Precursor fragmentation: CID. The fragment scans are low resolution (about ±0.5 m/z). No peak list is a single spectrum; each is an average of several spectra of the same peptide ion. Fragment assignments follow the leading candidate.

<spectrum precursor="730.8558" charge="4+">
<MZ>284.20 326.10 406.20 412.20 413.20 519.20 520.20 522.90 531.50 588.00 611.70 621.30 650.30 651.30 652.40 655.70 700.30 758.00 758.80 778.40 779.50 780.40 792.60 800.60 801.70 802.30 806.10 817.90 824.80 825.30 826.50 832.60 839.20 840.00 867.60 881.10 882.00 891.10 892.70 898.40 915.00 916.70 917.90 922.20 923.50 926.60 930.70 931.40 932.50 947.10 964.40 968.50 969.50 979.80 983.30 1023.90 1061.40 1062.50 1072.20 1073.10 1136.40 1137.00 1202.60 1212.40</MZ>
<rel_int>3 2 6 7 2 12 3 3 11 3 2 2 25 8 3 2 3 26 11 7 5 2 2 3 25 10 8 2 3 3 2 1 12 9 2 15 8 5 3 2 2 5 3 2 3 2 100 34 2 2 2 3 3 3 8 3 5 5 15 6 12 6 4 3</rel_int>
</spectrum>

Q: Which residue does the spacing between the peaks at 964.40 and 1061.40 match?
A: A gap of 97.00 fits proline (P), residue mass 97.05.

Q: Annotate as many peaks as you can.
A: 406.20 [y3 +C(cam)AR], 519.20 [y4 +L], 650.30 [y5 +M], 778.40 [y6 +Q], 964.40 [y7 +W], 1061.40 [y8 +P], 531.50 [y8(2+)], 931.40 [y15(2+)], 881.10 [b16(2+)], 930.70 [b17(2+) +V], 1072.20 [b19(2+) +PW], 1136.40 [b20(2+) +Q], 758.00 [b20(3+)], 801.70 [b21(3+) +M], 839.20 [b22(3+) +L], 520.20 [y4 M+1], 651.30 [y5 M+1]

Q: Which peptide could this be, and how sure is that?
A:
  AGDNIIISQM(ox)EHHANIVPWQMLC(cam)AR	99%

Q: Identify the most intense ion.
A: m/z 930.70 is due to b17(2+), that is, the first 17 residues (AGDNIIISQMEHHANIV), charge 2+.

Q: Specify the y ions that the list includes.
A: y3, y4, y5, y6, y7, y8 and y15.

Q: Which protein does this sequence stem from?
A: Cysteine desulfurase (sufS, P77444), residues 112 to 136.

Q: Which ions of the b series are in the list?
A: b16, b17, b19, b20, b21 and b22.